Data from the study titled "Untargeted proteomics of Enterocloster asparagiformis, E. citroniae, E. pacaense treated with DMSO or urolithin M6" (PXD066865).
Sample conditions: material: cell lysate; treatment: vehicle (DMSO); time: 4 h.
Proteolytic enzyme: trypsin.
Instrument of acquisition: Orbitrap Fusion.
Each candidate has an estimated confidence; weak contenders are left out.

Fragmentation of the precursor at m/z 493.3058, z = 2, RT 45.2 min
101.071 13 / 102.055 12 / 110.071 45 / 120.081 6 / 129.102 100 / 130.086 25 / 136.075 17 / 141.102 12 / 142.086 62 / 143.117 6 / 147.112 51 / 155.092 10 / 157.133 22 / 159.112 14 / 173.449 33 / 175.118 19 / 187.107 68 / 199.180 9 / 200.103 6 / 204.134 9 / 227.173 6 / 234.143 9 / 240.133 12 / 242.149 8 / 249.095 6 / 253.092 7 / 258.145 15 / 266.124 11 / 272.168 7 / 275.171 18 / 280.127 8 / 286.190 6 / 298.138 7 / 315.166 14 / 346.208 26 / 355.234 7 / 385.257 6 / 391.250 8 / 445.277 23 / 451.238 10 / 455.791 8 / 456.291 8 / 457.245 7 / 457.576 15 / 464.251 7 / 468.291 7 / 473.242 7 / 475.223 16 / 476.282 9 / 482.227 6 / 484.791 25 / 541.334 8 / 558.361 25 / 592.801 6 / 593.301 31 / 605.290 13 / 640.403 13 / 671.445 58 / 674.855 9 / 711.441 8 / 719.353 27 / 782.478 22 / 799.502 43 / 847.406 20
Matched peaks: imm Q = 101.071 | y1-H2O+ = 129.102 | y1-NH3+ = 130.086 | y1+ = 147.112 | a1+ = 159.112 | y2-NH3+ = 258.145 | y2+ = 275.171 | b2-NH3+ = 298.138 | b2+ = 315.166 | y3+ = 346.208 | int(QLL) = 355.234 | y4+ = 445.277 | prec-NH3++ = 484.791 | b4+ = 541.334 | y5+ = 558.361 | b5+ = 640.403 | y6+ = 671.445 | b6+ = 711.441 | y7-NH3+ = 782.478 | y7+ = 799.502
Peptide candidates:
1. K[Carboxymethyl]QLLVAQK 0.75
Precursor neutral mass: 984.597 Da